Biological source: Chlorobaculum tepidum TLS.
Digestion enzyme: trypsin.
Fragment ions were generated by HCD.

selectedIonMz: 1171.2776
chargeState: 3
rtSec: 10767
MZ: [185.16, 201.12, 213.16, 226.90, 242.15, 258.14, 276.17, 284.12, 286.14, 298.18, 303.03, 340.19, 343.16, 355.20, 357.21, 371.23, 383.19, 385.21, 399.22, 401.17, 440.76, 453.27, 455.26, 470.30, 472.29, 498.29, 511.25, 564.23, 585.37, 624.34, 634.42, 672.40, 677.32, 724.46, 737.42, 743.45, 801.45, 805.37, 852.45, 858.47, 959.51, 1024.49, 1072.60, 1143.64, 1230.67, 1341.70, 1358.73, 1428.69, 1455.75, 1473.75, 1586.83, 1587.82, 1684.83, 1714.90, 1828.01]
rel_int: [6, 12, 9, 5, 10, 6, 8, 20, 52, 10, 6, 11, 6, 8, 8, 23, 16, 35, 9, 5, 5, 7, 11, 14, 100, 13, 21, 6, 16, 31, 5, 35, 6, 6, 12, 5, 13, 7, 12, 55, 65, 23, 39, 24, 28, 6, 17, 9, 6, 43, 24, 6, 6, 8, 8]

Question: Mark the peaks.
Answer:
276.17,y2
472.29,y4
585.37,y5
672.40,y6
801.45,y7
858.47,y8
959.51,y9
1072.60,y10
1143.64,y11
1230.67,y12
1358.73,y13
1473.75,y14
1586.83,y15
1714.90,y16
286.14,b3
399.22,b4
498.29,b5
455.26,y4-NH3
1341.70,y13-NH3
1455.75,y14-H2O
258.14,a3
371.23,a4
470.30,a5
185.16,int IV-CO
201.12,int SL
213.16,int IV
242.15,int QL
284.12,int PAD
298.18,int SLP
343.16,int DVQ
383.19,int VPAD
385.21,int GDIV
401.17,int LDGD
511.25,int PADVQ
624.34,int PADVQL

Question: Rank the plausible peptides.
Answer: IGDIVPADVQLLDGDYLQIDQSALTGESLPVTR, secure, 99%

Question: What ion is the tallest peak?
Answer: You are looking at y4 at m/z 472.29, which corresponds to the last 4 residues (PVTR), charge 1+.